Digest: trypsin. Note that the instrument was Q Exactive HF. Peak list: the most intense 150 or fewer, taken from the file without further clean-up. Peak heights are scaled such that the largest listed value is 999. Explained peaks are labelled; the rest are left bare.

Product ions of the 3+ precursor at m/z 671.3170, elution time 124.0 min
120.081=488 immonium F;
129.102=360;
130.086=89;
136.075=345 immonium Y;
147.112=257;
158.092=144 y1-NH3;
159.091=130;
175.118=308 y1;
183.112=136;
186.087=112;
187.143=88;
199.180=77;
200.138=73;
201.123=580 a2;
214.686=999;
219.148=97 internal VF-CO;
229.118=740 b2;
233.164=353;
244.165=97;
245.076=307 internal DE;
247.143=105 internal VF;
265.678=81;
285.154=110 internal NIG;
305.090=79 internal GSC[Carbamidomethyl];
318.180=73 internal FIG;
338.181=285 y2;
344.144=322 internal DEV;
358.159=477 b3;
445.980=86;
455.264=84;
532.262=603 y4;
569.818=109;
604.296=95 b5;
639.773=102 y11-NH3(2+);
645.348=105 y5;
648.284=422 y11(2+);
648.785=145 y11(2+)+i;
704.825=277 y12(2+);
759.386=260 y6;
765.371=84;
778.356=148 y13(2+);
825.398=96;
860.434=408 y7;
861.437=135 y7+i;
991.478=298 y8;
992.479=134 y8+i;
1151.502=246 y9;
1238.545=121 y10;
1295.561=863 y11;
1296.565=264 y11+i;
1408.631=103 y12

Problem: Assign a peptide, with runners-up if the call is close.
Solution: IDEVFIGSC[Carbamidomethyl]MTNIGHYR (very strong, 99%)

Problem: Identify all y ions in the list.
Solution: y1, y2, y4, y5, y6, y7, y8, y9, y10, y11, y12 and y13.

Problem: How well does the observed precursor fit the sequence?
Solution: The error is 0.0 ppm, given a calculated m/z of 671.3170.

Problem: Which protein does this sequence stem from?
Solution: Aconitate hydratase B (acnB, B9L6J0, Nautilia profundicola), residues 703 to 719.

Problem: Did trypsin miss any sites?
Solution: None were missed.